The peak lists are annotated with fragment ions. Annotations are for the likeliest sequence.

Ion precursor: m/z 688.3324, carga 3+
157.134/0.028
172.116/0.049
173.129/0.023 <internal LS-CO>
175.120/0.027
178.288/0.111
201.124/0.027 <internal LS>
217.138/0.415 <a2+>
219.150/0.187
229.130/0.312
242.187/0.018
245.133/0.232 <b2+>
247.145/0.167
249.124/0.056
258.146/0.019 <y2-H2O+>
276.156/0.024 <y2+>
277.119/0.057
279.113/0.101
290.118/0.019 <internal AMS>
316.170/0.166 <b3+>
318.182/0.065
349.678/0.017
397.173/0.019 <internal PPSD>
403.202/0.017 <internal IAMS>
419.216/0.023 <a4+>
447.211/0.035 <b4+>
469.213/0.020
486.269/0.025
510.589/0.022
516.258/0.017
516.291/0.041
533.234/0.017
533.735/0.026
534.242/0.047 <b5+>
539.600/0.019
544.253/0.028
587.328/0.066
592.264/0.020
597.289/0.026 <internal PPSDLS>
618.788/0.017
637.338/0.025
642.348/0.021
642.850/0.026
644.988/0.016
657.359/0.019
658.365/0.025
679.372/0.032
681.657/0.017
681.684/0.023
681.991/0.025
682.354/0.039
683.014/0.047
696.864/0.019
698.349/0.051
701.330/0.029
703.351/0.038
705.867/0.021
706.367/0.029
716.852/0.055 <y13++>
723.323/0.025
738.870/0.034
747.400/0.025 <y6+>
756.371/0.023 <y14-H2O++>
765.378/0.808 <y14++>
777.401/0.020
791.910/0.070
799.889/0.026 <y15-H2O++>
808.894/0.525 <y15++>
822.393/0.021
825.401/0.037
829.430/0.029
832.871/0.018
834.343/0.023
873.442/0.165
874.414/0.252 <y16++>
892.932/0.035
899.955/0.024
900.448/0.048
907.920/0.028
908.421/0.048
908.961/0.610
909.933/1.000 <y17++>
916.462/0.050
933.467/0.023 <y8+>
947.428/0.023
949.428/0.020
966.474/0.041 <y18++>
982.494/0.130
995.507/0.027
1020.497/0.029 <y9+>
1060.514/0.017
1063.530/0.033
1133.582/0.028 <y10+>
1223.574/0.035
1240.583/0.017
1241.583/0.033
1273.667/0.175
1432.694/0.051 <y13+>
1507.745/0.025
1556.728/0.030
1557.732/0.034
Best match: MIAMSPPSDLSADSIRDEK [99%]
Mods: none; Formula: C85H143N23O32S2; From protein: Glucose-6-phosphate 1-dehydrogenase (zwf, Q8XCJ6); Position in protein: 246-264; Protein's organism: Escherichia coli; Precursor neutral mass: 2061.975 Da; Order not shown by the fragments: P7-D9, A12-D13, S14-D17, E18-K19

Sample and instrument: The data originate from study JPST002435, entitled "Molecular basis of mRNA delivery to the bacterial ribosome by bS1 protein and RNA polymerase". Origin (species): Escherichia coli. The protease here was trypsin. Instrument = Orbitrap Fusion Lumos; fragmentation = HCD.